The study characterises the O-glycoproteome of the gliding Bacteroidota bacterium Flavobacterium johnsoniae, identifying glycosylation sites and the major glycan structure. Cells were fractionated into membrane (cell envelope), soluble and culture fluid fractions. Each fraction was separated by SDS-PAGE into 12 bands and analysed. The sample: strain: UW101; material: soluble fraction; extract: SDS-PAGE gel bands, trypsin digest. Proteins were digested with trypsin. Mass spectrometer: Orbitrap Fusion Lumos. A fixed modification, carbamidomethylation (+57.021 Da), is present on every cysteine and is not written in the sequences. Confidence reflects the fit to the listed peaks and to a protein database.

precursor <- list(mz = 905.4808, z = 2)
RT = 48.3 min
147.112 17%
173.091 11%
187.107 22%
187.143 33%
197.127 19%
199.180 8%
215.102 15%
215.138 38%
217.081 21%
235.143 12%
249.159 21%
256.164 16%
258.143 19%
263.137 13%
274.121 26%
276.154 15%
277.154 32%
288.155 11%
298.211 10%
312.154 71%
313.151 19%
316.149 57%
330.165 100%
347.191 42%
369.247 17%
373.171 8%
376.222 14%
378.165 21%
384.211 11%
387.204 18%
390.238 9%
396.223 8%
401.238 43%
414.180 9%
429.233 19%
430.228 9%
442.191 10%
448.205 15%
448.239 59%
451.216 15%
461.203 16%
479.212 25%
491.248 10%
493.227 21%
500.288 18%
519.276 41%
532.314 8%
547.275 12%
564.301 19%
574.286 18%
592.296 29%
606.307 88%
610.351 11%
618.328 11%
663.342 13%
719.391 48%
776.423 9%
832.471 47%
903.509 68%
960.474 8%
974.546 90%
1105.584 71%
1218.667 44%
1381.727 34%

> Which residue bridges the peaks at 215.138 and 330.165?
The interval measures 115.027 and matches aspartate (D), residue mass 115.027.

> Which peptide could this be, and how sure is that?
ITDVYLMAALLSATAEK
Chance of being right: 99%
Close rivals: n/a

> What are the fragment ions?
  147.112 y1
  276.154 y2
  347.191 y3
  448.239 y4
  519.276 y5
  606.307 y6
  719.391 y7
  832.471 y8
  903.509 y9
  974.546 y10
  1105.584 y11
  1218.667 y12
  1381.727 y13
  215.138 b2
  330.165 b3
  429.233 b4
  592.296 b5
  258.143 y2-H2O
  430.228 y4-H2O
  197.127 b2-H2O
  312.154 b3-H2O
  574.286 b5-H2O
  960.474 b9-H2O
  187.143 a2
  401.238 a4
  564.301 a5
  173.091 int AT
  187.107 int DV-CO
  215.102 int DV
  217.081 int TD
  235.143 int VY-CO
  249.159 int YL-CO
  256.164 int AAL
  263.137 int VY
  274.121 int MAA
  277.154 int YL
  298.211 int ALL
  316.149 int TDV
  369.247 int AALL
  373.171 int ATAE
  376.222 int VYL
  378.165 int DVY
  387.204 int LMAA
  479.212 int TDVY
  491.248 int DVYL

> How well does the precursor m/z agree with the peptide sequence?
Using the theoretical m/z of 905.4870, one obtains an error of -6.8 ppm.

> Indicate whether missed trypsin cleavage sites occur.
None present.

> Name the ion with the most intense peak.
m/z 330.165 is identified as b3, representing the first 3 residues (ITD), charge 1+.

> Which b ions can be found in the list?
b2, b3, b4 and b5.